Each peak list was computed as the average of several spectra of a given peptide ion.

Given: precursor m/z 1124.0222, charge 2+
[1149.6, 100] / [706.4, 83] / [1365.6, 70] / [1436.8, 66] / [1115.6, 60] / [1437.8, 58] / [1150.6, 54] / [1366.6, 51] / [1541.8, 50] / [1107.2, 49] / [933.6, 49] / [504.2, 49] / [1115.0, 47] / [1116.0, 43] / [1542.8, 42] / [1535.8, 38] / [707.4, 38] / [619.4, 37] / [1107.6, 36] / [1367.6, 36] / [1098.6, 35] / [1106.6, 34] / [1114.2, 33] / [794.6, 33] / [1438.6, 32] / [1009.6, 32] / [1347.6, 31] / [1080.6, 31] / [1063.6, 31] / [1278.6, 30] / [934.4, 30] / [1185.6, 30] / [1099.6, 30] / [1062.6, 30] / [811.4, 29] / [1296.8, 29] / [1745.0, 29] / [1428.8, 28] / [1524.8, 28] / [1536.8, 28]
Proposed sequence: NDLQLQVASESENLSDAEER (confidence 99%)
Modifications: none
Elemental formula: C90H147N27O40
Matched intensity: 73%
Bond coverage: 12 of 19
Order not shown by the fragments: N1-D2, L3-Q6, A17-R20
Fragment matches: 504.2 is y4, 619.4 is y5, 706.4 is y6, 933.6 is y8, 1062.6 is y9, 1149.6 is y10, 1278.6 is y11, 1365.6 is y12, 1436.8 is y13, 1535.8 is y14, 1009.6 is y18^2, 811.4 is b7, 1098.6 is b10, 1185.6 is b11, 1428.8 is b13, 1541.8 is b14, 1080.6 is b10-18, 1296.8 is b12-18, 1524.8 is b14-17, 1115.0 is p-18^2, 707.4 is y6 13C, 934.4 is y8 13C, 1099.6 is b10 13C, 1150.6 is y10 13C, 1366.6 is y12 13C, 1437.8 is y13 13C, 1536.8 is y14 13C, 1542.8 is b14 13C

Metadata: Taxonomy: Danio rerio. Fragmentation type: CID. Expect fragment mass errors of up to 0.5 m/z.